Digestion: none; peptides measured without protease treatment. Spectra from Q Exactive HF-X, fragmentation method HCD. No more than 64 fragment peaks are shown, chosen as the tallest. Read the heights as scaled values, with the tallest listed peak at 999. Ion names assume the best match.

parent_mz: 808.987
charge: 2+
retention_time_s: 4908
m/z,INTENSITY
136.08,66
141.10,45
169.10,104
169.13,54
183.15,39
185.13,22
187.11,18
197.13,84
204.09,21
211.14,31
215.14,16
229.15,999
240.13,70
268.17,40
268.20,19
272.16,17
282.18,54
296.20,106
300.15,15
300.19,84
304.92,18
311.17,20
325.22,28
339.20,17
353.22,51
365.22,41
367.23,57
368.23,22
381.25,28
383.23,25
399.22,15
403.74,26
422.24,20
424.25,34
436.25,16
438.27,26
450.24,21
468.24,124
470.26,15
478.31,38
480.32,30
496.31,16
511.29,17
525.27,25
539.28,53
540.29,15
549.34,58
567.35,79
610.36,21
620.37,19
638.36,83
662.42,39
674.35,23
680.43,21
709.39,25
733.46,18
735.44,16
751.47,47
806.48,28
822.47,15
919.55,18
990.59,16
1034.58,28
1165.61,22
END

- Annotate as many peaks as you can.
  229.15 -> y2; 300.19 -> y3; 185.13 -> b2; 282.18 -> b3; 381.25 -> b4; 480.32 -> b5; 567.35 -> b6; 680.43 -> b7; 751.47 -> b8; 919.55 -> b10; 990.59 -> b11; 211.14 -> y2-H2O; 549.34 -> b6-H2O; 662.42 -> b7-H2O; 733.46 -> b8-H2O; 141.10 -> internal AP-CO; 169.10 -> internal AP; 169.13 -> internal PV-CO; 187.11 -> internal VS; 197.13 -> internal PV; 240.13 -> internal APA; 268.17 -> internal APV; 272.16 -> internal SIA; 296.20 -> internal PVV; 300.15 -> internal AID; 311.17 -> internal APAA; 353.22 -> internal IAPA; 367.23 -> internal APVV; 383.23 -> internal PVVS; 399.22 -> internal AIDV; 468.24 -> internal PAAID; 496.31 -> internal PVVSI

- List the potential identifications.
  IAPVVSIAPAAIDVAPL (very high)